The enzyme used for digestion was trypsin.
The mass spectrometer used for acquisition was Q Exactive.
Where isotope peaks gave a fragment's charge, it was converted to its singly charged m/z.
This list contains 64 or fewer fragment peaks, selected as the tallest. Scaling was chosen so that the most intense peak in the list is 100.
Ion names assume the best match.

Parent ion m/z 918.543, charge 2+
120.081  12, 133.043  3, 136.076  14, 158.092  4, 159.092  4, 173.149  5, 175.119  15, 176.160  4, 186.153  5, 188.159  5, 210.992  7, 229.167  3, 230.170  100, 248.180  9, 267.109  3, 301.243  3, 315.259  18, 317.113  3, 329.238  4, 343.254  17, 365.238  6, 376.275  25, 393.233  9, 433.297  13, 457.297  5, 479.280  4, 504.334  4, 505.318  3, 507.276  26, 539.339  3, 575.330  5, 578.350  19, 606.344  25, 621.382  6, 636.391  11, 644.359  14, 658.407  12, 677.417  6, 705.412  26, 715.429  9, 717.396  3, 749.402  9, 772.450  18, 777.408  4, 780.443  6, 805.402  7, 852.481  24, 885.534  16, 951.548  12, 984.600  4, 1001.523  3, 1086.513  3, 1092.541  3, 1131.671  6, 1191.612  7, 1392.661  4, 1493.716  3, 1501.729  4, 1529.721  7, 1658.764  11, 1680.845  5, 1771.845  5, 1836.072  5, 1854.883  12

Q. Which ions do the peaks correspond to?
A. y1+ +K[+229.1629] = 376.275, y2+ +G = 433.297, y3+ +A = 504.334, y5+ +PG = 658.407, y6+ +G = 715.429, y7+ +G = 772.450, y8+ +L = 885.534, y9+ +V = 984.600, y10+ +F = 1131.671, b1+ +[+229.1629]-Y = 393.233, b2+ +N = 507.276, b3+ +V = 606.344, b4+ +V = 705.412, b5+ +F = 852.481, b6+ +V = 951.548, a1+ = 365.238, a2+ = 479.280, a3+ = 578.350, a4+ = 677.417, p+ = 1836.072, F immonium = 120.081, Y immonium = 136.076, whole tag = 230.170

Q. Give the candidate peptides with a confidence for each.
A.
  [+229.1629]-YNVVFVLGGPGAGK[+229.1629] | 0.99

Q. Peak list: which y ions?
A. y1, y2, y3, y5, y6, y7, y8, y9 and y10.

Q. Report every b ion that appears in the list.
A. b1, b2, b3, b4, b5 and b6.

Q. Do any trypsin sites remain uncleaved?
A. None present.